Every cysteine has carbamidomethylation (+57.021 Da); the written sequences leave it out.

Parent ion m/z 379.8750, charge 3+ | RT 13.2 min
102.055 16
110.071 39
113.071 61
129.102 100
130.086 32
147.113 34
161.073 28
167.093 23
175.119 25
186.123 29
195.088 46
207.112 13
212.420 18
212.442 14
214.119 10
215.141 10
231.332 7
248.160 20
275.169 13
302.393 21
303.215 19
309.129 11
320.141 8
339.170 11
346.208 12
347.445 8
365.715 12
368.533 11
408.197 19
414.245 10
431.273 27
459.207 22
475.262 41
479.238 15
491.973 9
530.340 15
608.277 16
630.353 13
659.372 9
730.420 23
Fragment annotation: {"immonium E": 102.06, "immonium H": 110.07, "a2": 167.09, "y1": 175.12, "b2": 195.09, "y2": 303.22, "b3": 309.13, "y6^2": 365.72, "b4": 408.20, "y3-NH3": 414.25, "y3": 431.27, "b5": 479.24, "y4": 530.34, "b6": 608.28, "y5": 659.37, "y6": 730.42}
Peptide: GHNVAEVQKR
Conf.: 0.99
Other possibilities: none found
PTMs: none
Elemental formula: C47H80N18O15
Calculated mass: 1136.6051 Da
Error: -1.7 ppm
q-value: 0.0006
Precursor neutral mass: 1136.603 Da
Residues whose order the peaks leave open: G1-H2

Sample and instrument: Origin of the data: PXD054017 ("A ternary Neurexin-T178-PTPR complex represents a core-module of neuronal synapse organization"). The study's record names Mus musculus and Rattus norvegicus. Protein cleavage by trypsin. Ions fragmented via HCD.